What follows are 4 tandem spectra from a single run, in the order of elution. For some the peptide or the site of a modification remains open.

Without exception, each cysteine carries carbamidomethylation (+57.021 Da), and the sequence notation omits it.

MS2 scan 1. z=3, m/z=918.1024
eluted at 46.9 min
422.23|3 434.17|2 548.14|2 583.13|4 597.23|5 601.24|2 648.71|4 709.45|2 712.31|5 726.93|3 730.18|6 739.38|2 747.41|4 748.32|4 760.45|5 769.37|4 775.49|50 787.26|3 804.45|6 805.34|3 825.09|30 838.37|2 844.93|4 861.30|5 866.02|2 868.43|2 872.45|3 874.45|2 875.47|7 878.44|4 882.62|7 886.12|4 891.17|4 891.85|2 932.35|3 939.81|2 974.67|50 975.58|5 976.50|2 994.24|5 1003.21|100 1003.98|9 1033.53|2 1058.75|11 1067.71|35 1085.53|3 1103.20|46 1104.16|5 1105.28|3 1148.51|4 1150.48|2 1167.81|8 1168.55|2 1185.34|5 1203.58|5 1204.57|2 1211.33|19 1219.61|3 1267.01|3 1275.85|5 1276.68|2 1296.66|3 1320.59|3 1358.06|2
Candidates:
1) TTESEAEGPSDVPRPGPAVAGPLN[+0.9840]SCR | 75%
Peak assignments: 422.23 y3; 726.93 y14^2; 747.41 y6; 775.49 y15^2; 804.45 y7; 825.09 y16^2; 875.47 y8; 882.62 y17^2; 974.67 y19^2 or y9; 1003.21 y20^2; 1058.75 y21-H2O^2; 1067.71 y21^2; 1103.20 y22^2; 1167.81 y23^2; 1203.58 b12; 1204.57 b12 isotope; 1211.33 y24^2; 1275.85 y25^2; 1296.66 y13

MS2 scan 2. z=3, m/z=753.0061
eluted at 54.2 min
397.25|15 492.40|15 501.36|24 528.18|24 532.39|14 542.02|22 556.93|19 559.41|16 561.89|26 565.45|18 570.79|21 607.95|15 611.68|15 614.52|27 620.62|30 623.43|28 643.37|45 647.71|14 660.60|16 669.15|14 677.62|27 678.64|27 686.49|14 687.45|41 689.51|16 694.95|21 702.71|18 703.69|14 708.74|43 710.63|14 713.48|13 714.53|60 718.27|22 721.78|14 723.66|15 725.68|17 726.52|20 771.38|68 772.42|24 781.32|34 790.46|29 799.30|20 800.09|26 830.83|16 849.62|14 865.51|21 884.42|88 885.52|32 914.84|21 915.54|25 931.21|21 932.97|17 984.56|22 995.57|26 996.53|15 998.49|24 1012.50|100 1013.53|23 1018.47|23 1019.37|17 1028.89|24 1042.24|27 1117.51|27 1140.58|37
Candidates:
1) SSSS[+79.9663]PQHLNVQQLQDMYSK | 80%
2) SSS[+79.9663]SPQHLNVQQLQDMYSK | 5%
3) SS[+79.9663]SSPQHLNVQQLQDMYSK | 5%
The site of the modification is ambiguous.
Organism: Mus musculus
Peak assignments (first sequence): 397.25 y3; 528.18 y4; 559.41 b10^2; 570.79 y9^2; 620.62 y10^2; 623.43 b11^2; 643.37 y5; 677.62 y11^2; 687.45 b12^2; 771.38 y6; 772.42 y6 isotope; 865.51 b15^2; 884.42 y7; 885.52 y7 isotope; 931.21 b16^2; 998.49 y16^2; 1012.50 y8; 1013.53 y8 isotope; 1018.47 b9; 1019.37 b9 isotope; 1042.24 y17^2; 1117.51 b10; 1140.58 y9

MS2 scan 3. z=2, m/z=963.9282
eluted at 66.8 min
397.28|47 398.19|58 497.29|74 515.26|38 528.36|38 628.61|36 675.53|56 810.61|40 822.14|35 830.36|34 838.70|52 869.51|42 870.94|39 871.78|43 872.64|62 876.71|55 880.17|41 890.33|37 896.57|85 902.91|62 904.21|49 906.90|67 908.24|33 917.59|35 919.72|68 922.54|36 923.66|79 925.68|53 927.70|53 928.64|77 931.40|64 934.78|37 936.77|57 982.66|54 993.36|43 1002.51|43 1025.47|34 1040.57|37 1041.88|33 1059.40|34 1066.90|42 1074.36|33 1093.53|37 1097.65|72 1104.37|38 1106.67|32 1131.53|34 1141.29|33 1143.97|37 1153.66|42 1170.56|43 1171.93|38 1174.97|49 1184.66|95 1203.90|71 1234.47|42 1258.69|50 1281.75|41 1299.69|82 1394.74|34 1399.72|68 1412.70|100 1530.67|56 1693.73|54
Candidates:
1) [+27.9949]-NTATVLDSDGSYFMYSK | 90%
Precursor mass error: +3.4 ppm | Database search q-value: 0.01 | Residues the ladder does not order: N1-V5, S16-K17
Peak assignments: 397.28 y3; 515.26 b5; 528.36 y4; 628.61 b6; 675.53 y5; 838.70 y6; 925.68 y7; 982.66 y8; 1002.51 b10; 1097.65 y9; 1184.66 y10; 1299.69 y11; 1399.72 b13; 1412.70 y12; 1530.67 b14; 1693.73 b15

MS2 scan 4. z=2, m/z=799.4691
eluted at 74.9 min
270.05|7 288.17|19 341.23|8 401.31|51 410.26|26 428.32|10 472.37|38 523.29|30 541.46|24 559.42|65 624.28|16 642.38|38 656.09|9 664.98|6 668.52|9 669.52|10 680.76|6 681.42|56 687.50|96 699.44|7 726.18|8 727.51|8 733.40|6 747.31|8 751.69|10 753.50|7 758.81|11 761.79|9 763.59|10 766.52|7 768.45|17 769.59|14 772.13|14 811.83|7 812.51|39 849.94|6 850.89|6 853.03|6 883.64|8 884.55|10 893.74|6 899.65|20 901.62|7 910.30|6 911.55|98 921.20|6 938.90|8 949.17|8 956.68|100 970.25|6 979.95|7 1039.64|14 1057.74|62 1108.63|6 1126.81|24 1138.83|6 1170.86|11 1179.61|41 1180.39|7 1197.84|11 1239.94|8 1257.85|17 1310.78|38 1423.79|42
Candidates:
1) [+27.9949]-QIASLTGLVQSALLR | 90%
Precursor mass error: +2.3 ppm | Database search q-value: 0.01 | Residues the ladder does not order: Q1-I2
Peak assignments: 288.17 y2; 341.23 b3; 401.31 y3; 410.26 b4-H2O; 428.32 b4; 472.37 y4; 523.29 b5-H2O; 541.46 b5 or y5-H2O; 559.42 y5; 624.28 b6-H2O; 642.38 b6; 656.09 y13-H2O^2; 664.98 y13^2; 669.52 y6-H2O; 681.42 b7-H2O; 687.50 y6; 699.44 b7; 768.45 y7-H2O; 812.51 b8; 883.64 a9; 899.65 y8; 911.55 b9; 956.68 y9; 1039.64 b10; 1057.74 y10; 1108.63 b11-H2O; 1126.81 b11; 1170.86 y11; 1179.61 b12-H2O; 1197.84 b12; 1257.85 y12; 1310.78 b13; 1423.79 b14

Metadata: Organisms in this study: Mus musculus and Rattus norvegicus. The study asks how secreted Noelin (olfactomedin) proteins organize an extracellular network that anchors AMPA-type glutamate receptors. Solubilized brain membrane fractions from wild-type and Noelin knockout mice were affinity-purified with antibodies against Noelin-1, a His tag or the AMPA receptor subunits GluA1-4, and the co-purified proteins were identified by mass spectrometry. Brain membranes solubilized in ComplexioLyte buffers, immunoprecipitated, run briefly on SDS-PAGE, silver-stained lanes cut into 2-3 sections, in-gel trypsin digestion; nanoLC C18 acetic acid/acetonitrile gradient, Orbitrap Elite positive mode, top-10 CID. Experimental condition: method: Orbitrap Elite, nanoLC-MS/MS, CID top-10, positive; genotype: Noelin-1 knockout; treatment: affinity purification with anti-Noelin-1 antibody (commercial). Cleaved with trypsin. Fragmentation used: CID. The fragment scans are low resolution (about ±0.5 m/z).